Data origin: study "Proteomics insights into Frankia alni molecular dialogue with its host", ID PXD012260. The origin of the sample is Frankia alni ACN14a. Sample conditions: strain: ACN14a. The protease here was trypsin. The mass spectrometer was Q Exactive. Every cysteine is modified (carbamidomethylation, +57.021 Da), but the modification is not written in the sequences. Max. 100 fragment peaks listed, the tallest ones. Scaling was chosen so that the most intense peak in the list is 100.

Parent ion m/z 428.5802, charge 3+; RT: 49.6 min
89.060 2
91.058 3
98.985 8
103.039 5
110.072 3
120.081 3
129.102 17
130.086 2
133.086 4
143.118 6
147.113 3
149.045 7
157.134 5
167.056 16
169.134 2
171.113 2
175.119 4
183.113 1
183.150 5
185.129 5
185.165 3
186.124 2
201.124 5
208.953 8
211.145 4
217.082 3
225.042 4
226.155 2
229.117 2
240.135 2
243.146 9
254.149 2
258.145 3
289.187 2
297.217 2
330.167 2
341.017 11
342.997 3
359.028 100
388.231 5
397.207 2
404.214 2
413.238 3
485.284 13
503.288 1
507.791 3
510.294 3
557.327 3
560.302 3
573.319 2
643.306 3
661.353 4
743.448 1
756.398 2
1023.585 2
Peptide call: IAIDPLTGVDAAK - 0.90
Error: +4.3 ppm; Explained intensity: 17%; Cleavages seen: 9 of 12; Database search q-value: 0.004; Organism: Frankia alni; Order taken from the database: I1-A2, I3-D4
Assigned peaks:
147.113	y1
289.187	y3
404.214	y4
503.288	y5
560.302	y6
661.353	y7
185.129	b2
413.238	b4
510.294	b5
129.102	y1-H2O
130.086	y1-NH3
201.124	y2-NH3
157.134	a2